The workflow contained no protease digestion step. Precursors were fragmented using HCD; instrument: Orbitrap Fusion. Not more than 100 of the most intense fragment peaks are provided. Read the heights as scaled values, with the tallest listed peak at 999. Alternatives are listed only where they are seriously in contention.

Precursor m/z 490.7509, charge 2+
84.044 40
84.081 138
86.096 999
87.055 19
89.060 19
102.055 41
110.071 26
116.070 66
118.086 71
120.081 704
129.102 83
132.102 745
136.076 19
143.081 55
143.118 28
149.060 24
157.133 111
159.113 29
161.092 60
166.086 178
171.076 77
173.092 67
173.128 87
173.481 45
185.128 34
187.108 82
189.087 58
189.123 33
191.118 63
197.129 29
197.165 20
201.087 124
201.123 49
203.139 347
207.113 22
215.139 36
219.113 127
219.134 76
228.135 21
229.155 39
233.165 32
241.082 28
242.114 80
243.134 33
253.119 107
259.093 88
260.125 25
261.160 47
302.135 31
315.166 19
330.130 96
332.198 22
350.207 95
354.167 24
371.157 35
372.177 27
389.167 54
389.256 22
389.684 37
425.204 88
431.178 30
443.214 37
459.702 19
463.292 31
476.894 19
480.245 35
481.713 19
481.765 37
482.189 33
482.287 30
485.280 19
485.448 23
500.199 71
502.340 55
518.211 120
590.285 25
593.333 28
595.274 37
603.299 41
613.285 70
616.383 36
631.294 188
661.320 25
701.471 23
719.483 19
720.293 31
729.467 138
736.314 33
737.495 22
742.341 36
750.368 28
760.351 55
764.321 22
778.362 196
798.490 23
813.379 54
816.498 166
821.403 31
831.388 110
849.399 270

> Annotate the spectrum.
[(84.044, "immonium E-H2O"), (86.096, "immonium L/I"), (102.055, "immonium E"), (120.081, "immonium F"), (132.102, "y1+"), (161.092, "a2+"), (171.076, "b2-H2O+"), (173.092, "internal TA"), (185.128, "y2-H2O+"), (189.087, "b2+"), (191.118, "internal FA-CO"), (201.087, "internal AE"), (203.139, "y2+"), (215.139, "internal EI-CO"), (219.113, "internal FA"), (233.165, "internal IF-CO"), (241.082, "internal EE-H2O"), (242.114, "b3-H2O+"), (243.134, "internal EI"), (259.093, "internal EE"), (260.125, "b3+"), (261.160, "internal IF"), (302.135, "internal TAE"), (330.130, "internal AEE"), (332.198, "y3-H2O+"), (350.207, "y3+"), (354.167, "internal EEI-H2O"), (371.157, "b4-H2O+"), (372.177, "internal EEI"), (389.167, "b4+"), (431.178, "internal TAEE"), (443.214, "internal AEEI"), (463.292, "y4+"), (500.199, "b5-H2O+"), (518.211, "b5+"), (603.299, "a6+"), (613.285, "b6-H2O+"), (631.294, "b6+"), (750.368, "a7+"), (760.351, "b7-H2O+"), (778.362, "b7+"), (821.403, "a8+"), (831.388, "b8-H2O+"), (849.399, "b8+")]

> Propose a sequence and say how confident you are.
  STAEEIFAI - 99%
Likely co-fragmented peptide: KLFIGGLSF/2 at m/z 491.29, with y1+ 166.086, y2+ 253.119, b3+ 389.256, y5+ 480.245, b4+ 502.340, y6+ 593.333, b6+ 616.383, b7+ 729.467, b8+ 816.498